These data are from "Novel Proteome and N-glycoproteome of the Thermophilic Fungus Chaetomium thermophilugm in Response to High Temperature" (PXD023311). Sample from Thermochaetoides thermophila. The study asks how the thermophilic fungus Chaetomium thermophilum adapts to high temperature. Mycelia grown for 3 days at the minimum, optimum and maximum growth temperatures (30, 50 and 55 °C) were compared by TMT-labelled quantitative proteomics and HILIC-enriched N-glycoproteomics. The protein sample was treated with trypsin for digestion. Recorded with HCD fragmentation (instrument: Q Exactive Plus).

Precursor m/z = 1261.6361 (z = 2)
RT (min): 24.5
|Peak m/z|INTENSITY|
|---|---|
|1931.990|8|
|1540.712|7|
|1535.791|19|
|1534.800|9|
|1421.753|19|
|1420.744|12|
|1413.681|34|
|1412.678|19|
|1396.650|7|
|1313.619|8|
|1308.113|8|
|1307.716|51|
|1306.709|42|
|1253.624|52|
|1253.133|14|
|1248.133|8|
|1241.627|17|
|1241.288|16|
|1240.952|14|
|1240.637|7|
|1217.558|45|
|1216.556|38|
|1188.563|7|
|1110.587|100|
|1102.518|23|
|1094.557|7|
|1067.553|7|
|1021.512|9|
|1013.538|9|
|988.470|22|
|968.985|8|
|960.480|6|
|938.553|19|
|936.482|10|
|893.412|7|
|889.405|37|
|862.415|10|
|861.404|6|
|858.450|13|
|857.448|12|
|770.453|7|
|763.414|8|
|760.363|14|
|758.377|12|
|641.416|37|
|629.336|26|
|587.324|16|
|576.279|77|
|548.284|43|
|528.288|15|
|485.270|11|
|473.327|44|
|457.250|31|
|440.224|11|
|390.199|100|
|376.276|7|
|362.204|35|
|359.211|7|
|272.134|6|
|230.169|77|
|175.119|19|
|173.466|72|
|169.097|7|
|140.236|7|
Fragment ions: y1 175.119; y4 457.250; y5 528.288; y6 629.336; y7 758.377; y8 857.448; y10 1013.538; y11 1110.587; y13 1306.709; y14 1420.744; y15 1534.800; b1 390.199; b2 576.279; b4 760.363; b5 889.405; b6 988.470; b7 1102.518; b8 1216.556; b9 1313.619; b10 1412.678; y2-NH3 272.134; y4-NH3 440.224; a1 362.204; a2 548.284; a6 960.480; a8 1188.563; internal-AP 169.097; tag ion 230.169; y8 13C 858.450; b8 13C 1217.558; y13 13C 1307.716; y14 13C 1421.753
Leading candidate: (tmt)-C(cam)WPSEVNNPVPGVVETAPANR - 99%
Modified residues: a TMT 6/10/11-plex tag on the N-terminus and carbamidomethylation on C1
Chemical formula: C107[13C]4H173N30[15N]O34S
Theoretical neutral mass: 2521.2586 Da
Precursor mass error: -0.4 ppm
Share of listed intensity explained: 65%
Bonds covered: 16 of 20
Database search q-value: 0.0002
Measured neutral mass: 2521.258 Da
Order taken from the database: P3-S4, G12-V13, P18-N20